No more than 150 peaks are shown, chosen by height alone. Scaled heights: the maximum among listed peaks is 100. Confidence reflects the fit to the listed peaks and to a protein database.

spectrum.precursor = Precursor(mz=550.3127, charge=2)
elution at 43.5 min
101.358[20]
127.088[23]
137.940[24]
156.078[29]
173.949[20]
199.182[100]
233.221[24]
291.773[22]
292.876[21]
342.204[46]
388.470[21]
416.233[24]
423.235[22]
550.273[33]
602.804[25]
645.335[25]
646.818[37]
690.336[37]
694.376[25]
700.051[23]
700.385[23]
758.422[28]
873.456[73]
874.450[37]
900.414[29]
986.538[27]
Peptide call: ILDITQFLH, 99%
Mods: none | Monoisotopic mass: 1098.6073 Da | Mass error: +3.2 ppm | Share of listed intensity explained: 43% | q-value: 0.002 | From protein: Glycolate oxidase iron-sulfur subunit (SAMN02745219_02945, A0A1M6KQL2) | Neutral mass: 1098.611 Da | Termini: one end was not made by the enzyme | Order taken from the database: T5-Q6, F7-L8
Interpreted peaks:
- 156.078: y1 +H
- 416.233: y3 +FL
- 645.335: y5 +TQ
- 758.422: y6 +I
- 873.456: y7 +D
- 986.538: y8 +L
- 342.204: b3 +ILD
- 199.182: a2

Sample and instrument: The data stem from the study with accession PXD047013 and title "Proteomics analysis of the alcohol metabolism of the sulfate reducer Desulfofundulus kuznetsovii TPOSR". Sampled organism(s): Desulfofundulus sp. TPOSR. The sample: strain: TPOSR (DSM 110707); genome: GCF_011393055.1; material: cells; treatment: lactate (20 mM) as electron donor; time: mid-exponential phase. Enzyme used for proteolysis: trypsin. Run on Orbitrap Exploris 480, fragmented with HCD.